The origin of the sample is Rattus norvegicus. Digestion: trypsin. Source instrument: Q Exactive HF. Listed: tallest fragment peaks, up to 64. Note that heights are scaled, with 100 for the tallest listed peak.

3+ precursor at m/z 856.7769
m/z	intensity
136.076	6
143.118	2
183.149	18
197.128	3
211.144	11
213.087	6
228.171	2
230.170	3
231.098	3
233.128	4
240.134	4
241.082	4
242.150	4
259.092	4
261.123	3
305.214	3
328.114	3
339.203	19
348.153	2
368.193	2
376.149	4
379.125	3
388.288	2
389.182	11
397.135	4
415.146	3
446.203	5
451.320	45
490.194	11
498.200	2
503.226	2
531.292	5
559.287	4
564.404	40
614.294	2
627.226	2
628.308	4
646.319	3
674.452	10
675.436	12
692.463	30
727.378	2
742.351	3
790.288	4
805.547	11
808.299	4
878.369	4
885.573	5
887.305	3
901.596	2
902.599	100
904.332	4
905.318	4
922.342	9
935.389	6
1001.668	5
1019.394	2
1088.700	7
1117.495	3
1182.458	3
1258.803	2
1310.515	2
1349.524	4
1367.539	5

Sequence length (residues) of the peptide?
Length: 20 residues.

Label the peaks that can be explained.
m/z 451.32: y_1
m/z 564.40: y_2
m/z 692.46: y_3
m/z 805.55: y_4
m/z 902.60: y_5
m/z 1001.67: y_6
m/z 1088.70: y_7
m/z 1258.80: y_9
m/z 259.09: b_2
m/z 808.30: b_7
m/z 922.34: b_8
m/z 1019.39: b_9
m/z 1182.46: b_10
m/z 1310.52: b_11
m/z 1367.54: b_12
m/z 674.45: y_3-H2O
m/z 675.44: y_3-NH3
m/z 885.57: y_5-NH3
m/z 241.08: b_2-H2O
m/z 328.11: b_3-H2O
m/z 415.15: b_4-H2O
m/z 627.23: b_6-H2O
m/z 790.29: b_7-H2O
m/z 904.33: b_8-H2O
m/z 905.32: b_8-NH3
m/z 1349.52: b_12-H2O
m/z 231.10: a_2
m/z 183.15: int PL-CO
m/z 197.13: int VP
m/z 211.14: int PL
m/z 213.09: int PD
m/z 233.13: int PY-CO
m/z 242.15: int LQ
m/z 261.12: int PY
m/z 339.20: int PLQ
m/z 376.15: int PDY
m/z 389.18: int PYQ
m/z 446.20: int PYQG
m/z 490.19: int PDYN
m/z 503.23: int NPYQ
m/z 559.29: int PYQGI
m/z 646.32: int PYQGIS
m/z 136.08: immonium Y
m/z 305.21: tag ion

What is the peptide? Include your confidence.
EESSPDYNPYQGISVPLQLK[TMTpro]
Match confidence: 99%

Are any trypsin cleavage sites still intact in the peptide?
Zero.

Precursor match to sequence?
Since the calculated m/z is 856.7766, the error works out to +0.3 ppm.

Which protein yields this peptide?
Secretogranin-2 (Scg2, P10362), residues 72 to 91.